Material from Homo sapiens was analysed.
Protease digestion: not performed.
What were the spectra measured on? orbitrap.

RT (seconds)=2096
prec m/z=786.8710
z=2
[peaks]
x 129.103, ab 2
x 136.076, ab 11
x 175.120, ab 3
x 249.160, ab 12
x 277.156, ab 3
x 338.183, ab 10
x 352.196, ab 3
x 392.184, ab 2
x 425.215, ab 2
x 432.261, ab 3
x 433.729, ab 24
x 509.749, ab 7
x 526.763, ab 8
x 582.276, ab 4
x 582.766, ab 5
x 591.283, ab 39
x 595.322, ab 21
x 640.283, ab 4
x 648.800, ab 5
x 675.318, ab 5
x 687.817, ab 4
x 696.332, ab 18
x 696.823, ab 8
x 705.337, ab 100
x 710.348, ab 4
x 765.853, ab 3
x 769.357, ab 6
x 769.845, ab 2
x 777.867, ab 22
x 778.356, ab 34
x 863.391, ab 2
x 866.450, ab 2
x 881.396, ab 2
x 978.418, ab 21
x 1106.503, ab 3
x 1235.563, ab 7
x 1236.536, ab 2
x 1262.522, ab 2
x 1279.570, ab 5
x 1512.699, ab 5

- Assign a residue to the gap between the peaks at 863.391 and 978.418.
  The distance between the peaks is 115.027, which fits the residue mass of aspartate (D), 115.027.

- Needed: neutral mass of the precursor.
  In daltons, 1571.727, from (m/z − 1.00728) × 2.

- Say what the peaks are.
  y2 338.18, y4 595.32, y5 710.35, y6 866.45, y6++ 433.73, y8++ 526.76, y9++ 591.28, y10++ 648.80, y11++ 705.34, b2 277.16, b3 392.18, b7 863.39, b8 978.42, b10 1235.56, b11++ 696.33, y6-NH3++ 425.22, y9-H2O++ 582.28, y9-NH3++ 582.77, y10-NH3 1279.57, y10-NH3++ 640.28, y11-NH3++ 696.82, b11-NH3++ 687.82, a2 249.16, precursor-H2O++ 777.87, precursor-NH3++ 778.36, imm Y 136.08

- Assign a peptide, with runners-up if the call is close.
  YLDEADRDKERY, probability 0.99

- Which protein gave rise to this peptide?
  High mobility group protein 20A (HMG20A, Q9NP66), residues 152 to 163.

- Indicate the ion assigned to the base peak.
  The peak at m/z 705.337 is assigned to y11++, which represents the last 11 residues (LDEADRDKERY), charge 2+.

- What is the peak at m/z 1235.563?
  You are looking at b10 at m/z 1235.563, which corresponds to the first 10 residues (YLDEADRDKE), charge 1+.

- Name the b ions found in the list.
  b2, b3, b7, b8, b10 and b11.